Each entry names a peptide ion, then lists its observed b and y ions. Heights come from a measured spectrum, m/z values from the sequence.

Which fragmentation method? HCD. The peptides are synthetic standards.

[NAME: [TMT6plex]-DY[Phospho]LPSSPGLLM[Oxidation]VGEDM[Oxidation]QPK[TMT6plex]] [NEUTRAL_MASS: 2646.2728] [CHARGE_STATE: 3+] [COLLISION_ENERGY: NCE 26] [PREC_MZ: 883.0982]
# mass/charge	Intensity	ion
376.276	18.0	y1
473.328	100.0	y2
574.795	14.0	y8 2+
601.387	16.0	y3
648.312	11.0	y9 2+
701.311	32.0	b3
704.854	20.0	y10 2+
748.422	12.0	y4
838.433	65.0	y13 2+
863.449	21.0	y5
885.396	19.0	b5
972.428	32.0	b6
992.492	13.0	y6
1049.513	54.0	y7
1148.582	21.0	y8
1239.586	16.0	b9
1295.617	10.0	y9
1352.670	14.0	b10
END

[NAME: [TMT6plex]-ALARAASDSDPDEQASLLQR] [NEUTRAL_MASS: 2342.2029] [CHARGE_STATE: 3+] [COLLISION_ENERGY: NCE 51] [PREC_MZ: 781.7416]
# mass/charge	Intensity	ion
175.119	95.0	y1
301.207	100.0	b1
303.178	19.0	y2
321.218	21.0	b4 2+
356.737	3.0	b5 2+
392.256	2.0	b6 2+
414.291	89.0	b2
416.262	14.0	y3
435.772	3.0	b7 2+
485.328	49.0	b3
493.285	49.0	b8 2+
529.346	8.0	y4
536.801	6.0	b9 2+
594.315	72.0	b10 2+
616.378	11.0	y5
641.430	3.0	b4
687.415	10.0	y6
700.354	21.0	b12 2+
764.876	3.0	b13 2+
815.473	8.0	y7
944.516	10.0	y8
985.563	9.0	b8
1059.543	2.0	y9
1156.596	6.0	y10
1187.622	7.0	b10
END

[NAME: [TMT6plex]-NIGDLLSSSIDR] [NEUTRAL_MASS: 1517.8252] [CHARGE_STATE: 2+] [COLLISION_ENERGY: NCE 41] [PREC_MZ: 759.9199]
# mass/charge	Intensity	ion
175.119	100.0	y1
290.146	7.0	y2
344.213	76.0	b1
403.230	5.0	y3
457.297	17.0	b2
490.262	6.0	y4
514.319	10.0	b3
577.294	7.0	y5
629.346	96.0	b4
664.326	11.0	y6
742.430	55.0	b5
777.410	10.0	y7
855.514	21.0	b6
890.494	62.0	y8
942.546	7.0	b7
1005.521	6.0	y9
1029.578	4.0	b8
1062.543	22.0	y10
1116.610	3.0	b9
1175.627	15.0	y11
1344.721	12.0	b11
END

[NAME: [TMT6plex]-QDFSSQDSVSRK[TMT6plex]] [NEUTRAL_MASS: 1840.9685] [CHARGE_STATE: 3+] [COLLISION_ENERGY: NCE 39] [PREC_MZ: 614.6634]
# mass/charge	Intensity	ion
120.081	4.0	immonium F
266.692	1.0	y2 2+
310.208	2.0	y3 2+
358.229	16.0	b1
359.742	2.0	y4 2+
376.276	21.0	y1
403.258	100.0	y5 2+
460.772	4.0	y6 2+
473.256	38.0	b2
524.801	1.0	y7 2+
568.317	3.0	y8 2+
611.833	6.0	y9 2+
619.409	2.0	y3
620.324	14.0	b3
685.367	31.0	y10 2+
707.356	13.0	b4
733.857	5.0	b11 2+
742.881	35.0	y11 2+
794.388	7.0	b5
805.509	4.0	y5
920.536	3.0	y6
922.447	3.0	b6
1037.474	19.0	b7
1124.506	3.0	b8
1222.659	2.0	y9
END

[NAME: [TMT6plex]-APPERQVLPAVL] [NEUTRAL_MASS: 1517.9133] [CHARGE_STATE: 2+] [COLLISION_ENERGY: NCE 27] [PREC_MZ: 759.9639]
# mass/charge	Intensity	ion
231.170	6.0	y2
301.207	63.0	b1
302.207	4.0	y3
398.260	2.0	b2
399.260	28.0	y4
454.761	2.0	b6 2+
504.295	3.0	b7 2+
512.344	3.0	y5
560.837	27.0	b8 2+
561.338	10.0	y10 2+
609.364	8.0	b9 2+
609.864	26.0	y11 2+
624.355	4.0	b4
644.882	29.0	b10 2+
694.417	100.0	b11 2+
895.572	4.0	y8
1007.584	3.0	b7
1120.668	20.0	b8
1121.668	8.0	y10
1218.720	40.0	y11
1288.757	2.0	b10
END